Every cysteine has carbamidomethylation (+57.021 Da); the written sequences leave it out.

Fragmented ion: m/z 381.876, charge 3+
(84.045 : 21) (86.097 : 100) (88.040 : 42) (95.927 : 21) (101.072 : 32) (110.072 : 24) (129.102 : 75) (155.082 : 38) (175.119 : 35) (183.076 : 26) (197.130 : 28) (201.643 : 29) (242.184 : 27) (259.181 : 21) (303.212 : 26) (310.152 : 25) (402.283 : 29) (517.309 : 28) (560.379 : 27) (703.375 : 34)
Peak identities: 175.119 (y1 +R); 303.212 (y2 +K); 402.283 (y3 +V); 201.643 (y3++); 517.309 (y4 +D); 703.375 (y6 +DA); 183.076 (b2-NH3); 310.152 (b3-H2O); 101.072 (a1); 84.045 (immonium Q-NH3); 86.097 (immonium L/I); 88.040 (immonium D)
Top hit: QAQLDADVKR
Probability correct: 99%
Monoisotopic mass: 1142.6044 Da
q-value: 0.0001
Neutral mass: 1142.606 Da

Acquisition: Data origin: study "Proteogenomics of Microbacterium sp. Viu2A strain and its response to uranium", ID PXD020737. Taxon: Microbacterium sp. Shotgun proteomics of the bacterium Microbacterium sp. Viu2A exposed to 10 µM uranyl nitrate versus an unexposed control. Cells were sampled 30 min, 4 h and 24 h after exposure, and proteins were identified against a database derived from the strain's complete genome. Experimental condition: strain: Viu2A. Proteolytic enzyme: trypsin. The peptides were measured on Q Exactive HF.